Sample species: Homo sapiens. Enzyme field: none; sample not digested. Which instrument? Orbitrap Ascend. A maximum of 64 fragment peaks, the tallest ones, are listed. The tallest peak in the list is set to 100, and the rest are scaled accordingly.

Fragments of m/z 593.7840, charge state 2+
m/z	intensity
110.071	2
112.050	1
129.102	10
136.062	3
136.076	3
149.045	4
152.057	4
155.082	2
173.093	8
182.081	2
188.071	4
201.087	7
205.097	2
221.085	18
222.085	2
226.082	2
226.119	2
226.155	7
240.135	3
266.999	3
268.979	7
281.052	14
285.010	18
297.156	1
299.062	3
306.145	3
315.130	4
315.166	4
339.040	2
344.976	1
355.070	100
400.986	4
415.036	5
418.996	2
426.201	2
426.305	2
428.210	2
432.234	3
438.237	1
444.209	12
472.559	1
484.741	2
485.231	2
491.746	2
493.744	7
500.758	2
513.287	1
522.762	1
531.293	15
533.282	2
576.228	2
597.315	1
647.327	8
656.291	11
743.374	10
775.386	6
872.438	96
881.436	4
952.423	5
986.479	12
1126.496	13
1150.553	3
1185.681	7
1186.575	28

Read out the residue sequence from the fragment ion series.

For the precursor at m/z 593.7840 in charge state 2+, the neutral mass is 1185.553 Da.

Here is the y series, read from the C-terminus and starting from water plus a proton (19.018):
y1 205.097: +186.079 = W
y3 432.234: +227.137 = maybe A + R, or L/I + N, or Q + V; order not shown
y4 533.282: +101.048 = T
y5 647.327: +114.045 = N
y6 775.386: +128.059 = Q
y7 872.438: +97.052 = P
y8 986.479: +114.041 = N
Taking the last y ion from MH+ leaves 200.08 = maybe A + E, or C + P; order not shown

Starting from a proton (1.007), the b series reads from the N-terminus:
b2 201.087: +200.080 = maybe A + E, or C + P; order not shown
b3 315.130: +114.043 = N

From these steps alone: [200.080 Da]NPQNT[227.137 Da]W.

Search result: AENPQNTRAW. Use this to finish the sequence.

200.080: AE, 200.080 by calculation
227.137: RA, 227.138 by calculation
The peptide's calculated mass is 1185.553 Da.

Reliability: very strong, 99%
Matched peaks:
173.093,a2
201.087,b2
205.097,y1
315.130,b3
428.210,y7-NH3++
432.234,y3
484.741,y8-H2O++
485.231,y8-NH3++
493.744,y8++
533.282,y4
647.327,y5
775.386,y6
872.438,y7
986.479,y8